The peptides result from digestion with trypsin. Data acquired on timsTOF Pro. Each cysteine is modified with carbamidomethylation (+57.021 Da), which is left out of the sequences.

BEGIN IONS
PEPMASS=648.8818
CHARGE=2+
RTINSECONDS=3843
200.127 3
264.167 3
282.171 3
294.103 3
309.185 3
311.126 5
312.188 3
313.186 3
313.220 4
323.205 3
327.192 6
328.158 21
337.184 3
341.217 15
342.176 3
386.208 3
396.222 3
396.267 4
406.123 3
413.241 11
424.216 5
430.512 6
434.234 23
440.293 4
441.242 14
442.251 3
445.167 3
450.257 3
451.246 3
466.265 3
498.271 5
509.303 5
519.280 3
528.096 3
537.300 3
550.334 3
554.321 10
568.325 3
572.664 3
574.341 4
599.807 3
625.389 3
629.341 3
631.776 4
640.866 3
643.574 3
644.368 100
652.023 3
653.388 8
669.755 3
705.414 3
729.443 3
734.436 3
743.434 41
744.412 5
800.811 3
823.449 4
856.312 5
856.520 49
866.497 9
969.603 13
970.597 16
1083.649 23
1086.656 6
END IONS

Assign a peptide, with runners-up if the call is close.
NVNILVPITWK
Posterior probability: 0.99

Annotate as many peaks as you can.
m/z 434.234: y3
m/z 644.368: y5
m/z 743.434: y6
m/z 856.520: y7
m/z 969.603: y8
m/z 1083.649: y9
m/z 328.158: b3
m/z 441.242: b4
m/z 554.321: b5
m/z 653.388: b6
m/z 311.126: b3-NH3
m/z 424.216: b4-NH3
m/z 537.300: b5-NH3
m/z 312.188: int. PIT
m/z 341.217: int. NIL

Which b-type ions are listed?
b3, b4, b5 and b6.

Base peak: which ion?
m/z 644.368 is due to y5, that is, the last 5 residues (PITWK), charge 1+.

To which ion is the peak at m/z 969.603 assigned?
m/z: 969.603 | Ion: y8 | Description: the last 8 residues (ILVPITWK), charge 1+

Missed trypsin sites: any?
Zero missed sites.